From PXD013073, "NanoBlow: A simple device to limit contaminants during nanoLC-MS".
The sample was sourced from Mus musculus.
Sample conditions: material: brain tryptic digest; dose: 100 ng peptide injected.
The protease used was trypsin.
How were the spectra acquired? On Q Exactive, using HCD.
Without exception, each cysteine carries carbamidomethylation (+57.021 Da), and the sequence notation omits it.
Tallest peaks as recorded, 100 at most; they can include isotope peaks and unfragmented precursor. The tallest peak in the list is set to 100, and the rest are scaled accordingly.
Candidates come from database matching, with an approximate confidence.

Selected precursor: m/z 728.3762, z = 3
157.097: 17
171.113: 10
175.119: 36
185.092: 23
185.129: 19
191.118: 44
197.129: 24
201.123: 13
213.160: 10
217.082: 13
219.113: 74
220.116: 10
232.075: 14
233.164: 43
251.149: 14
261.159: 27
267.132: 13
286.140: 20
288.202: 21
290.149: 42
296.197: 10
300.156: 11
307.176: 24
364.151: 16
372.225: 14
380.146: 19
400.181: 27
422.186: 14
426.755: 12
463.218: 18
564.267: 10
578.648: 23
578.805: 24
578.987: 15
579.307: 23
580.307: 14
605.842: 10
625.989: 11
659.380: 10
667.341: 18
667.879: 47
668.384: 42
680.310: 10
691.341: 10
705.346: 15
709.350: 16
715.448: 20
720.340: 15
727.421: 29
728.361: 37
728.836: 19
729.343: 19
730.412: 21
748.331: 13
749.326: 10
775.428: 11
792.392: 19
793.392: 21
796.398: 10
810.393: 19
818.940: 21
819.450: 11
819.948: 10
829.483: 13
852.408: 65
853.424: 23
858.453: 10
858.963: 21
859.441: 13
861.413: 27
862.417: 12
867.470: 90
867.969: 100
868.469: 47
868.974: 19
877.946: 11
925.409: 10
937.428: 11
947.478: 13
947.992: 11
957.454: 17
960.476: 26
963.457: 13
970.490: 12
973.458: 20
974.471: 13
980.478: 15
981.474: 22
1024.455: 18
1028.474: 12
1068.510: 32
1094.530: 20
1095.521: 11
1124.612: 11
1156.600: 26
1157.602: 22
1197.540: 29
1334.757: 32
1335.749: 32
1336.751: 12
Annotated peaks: 175.119 is y1+ +R | 288.202 is y2+ +I | 715.448 is y7+ | 426.755 is y8++ +H | 1124.612 is y11+ +SNA | 1334.757 is y13+ +PL | 667.879 is y13++ | 775.428 is y15++ +SQ | 818.940 is y16++ +S | 867.470 is y17++ +P | 947.478 is y18++ +C | 219.113 is b2+ +AF | 290.149 is b3+ +A | 858.453 is y17-H2O++ | 858.963 is y17-NH3++ | 191.118 is a2+ | 400.181 is PSSQ internal | 220.116 is b2+ iso1 | 668.384 is y13++ iso1 | 867.969 is y17++ iso1 | 868.469 is y17++ iso2 | 868.974 is y17++ iso3 | 1335.749 is y13+ iso1 | 1336.751 is y13+ iso2
Shortlist:
  AFACPSSQPLSNAHGTGLVIR - 0.99
Elemental formula: C94H151N29O29S
Theoretical neutral mass: 2182.0953 Da
Mass error: +5.2 ppm
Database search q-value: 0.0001
Organism: Mus musculus
Order not shown by the fragments: A1-F2, S7-Q8, P9-L10, S11-A13, G15-V19